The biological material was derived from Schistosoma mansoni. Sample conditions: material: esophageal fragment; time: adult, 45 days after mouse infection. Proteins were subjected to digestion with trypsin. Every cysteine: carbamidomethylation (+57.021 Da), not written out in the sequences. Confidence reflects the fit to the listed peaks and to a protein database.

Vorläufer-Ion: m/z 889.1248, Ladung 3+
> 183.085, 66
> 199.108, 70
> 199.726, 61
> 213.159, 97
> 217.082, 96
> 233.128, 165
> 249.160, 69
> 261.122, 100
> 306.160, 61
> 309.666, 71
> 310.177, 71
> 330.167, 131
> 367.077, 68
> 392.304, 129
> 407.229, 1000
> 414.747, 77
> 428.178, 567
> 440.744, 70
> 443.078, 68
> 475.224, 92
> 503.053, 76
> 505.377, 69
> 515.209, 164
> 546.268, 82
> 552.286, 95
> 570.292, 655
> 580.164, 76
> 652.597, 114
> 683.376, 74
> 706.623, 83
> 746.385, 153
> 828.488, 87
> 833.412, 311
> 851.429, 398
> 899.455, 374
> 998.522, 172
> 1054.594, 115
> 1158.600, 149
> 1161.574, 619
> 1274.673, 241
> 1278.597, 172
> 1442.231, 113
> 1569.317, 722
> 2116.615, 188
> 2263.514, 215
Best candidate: SPHDLTLSPTNDIIYVSEIYPYK
Match confidence: 90%
Not ruled out: none found
Intensity explained: 63% | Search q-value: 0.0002 | Order not shown by the fragments: S1-S8, P9-D12, S17-E18, Y22-K23
Peak annotations:
- 199.108: PT internal
- 217.082: SE internal
- 233.128: YP-CO internal
- 261.122: YP internal
- 310.177: y2
- 330.167: DLT internal
- 407.229: y3
- 428.178: PTND internal
- 552.286: y4-H2O
- 570.292: y4
- 683.376: y5
- 746.385: b7-H2O
- 833.412: b8-H2O
- 851.429: b8
- 899.455: y7
- 998.522: y8
- 1161.574: y9
- 1274.673: y10
- 1278.597: b12